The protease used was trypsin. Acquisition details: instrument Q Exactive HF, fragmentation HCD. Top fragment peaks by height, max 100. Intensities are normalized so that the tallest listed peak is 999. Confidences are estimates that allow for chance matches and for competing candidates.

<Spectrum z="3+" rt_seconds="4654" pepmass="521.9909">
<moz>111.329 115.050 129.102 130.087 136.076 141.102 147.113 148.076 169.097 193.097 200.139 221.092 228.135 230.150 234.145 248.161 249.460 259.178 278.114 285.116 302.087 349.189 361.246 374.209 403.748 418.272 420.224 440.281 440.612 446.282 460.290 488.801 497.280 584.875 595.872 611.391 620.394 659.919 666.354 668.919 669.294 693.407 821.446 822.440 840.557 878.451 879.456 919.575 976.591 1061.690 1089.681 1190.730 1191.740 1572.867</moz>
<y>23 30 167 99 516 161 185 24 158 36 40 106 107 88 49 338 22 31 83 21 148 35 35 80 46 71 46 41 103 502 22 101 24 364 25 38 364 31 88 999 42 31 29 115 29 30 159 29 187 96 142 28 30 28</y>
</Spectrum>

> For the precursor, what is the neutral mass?
Taking the proton mass 1.00728 off the m/z and then multiplying by 3 gives 1562.951 Da.

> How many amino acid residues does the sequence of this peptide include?
It has 16 residues.

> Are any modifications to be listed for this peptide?
None to report.

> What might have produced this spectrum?
GGIPATARPVLLGITK (99%)

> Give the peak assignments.
b2 at 115.050 | y1-H2O at 129.102 | y1-NH3 at 130.087 | int(PA-CO) at 141.102 | y1 at 147.113 | int(PA) at 169.097 | a3 at 200.139 | b3 at 228.135 | y2-H2O at 230.150 | y2 at 248.161 | y3 at 361.246 | y13^3 at 446.282 | y11^2 at 584.875 | y12-H2O^2 at 611.391 | y12^2 at 620.394 | y13-H2O^2 at 659.919 | y13^2 at 668.919 | y8 at 840.557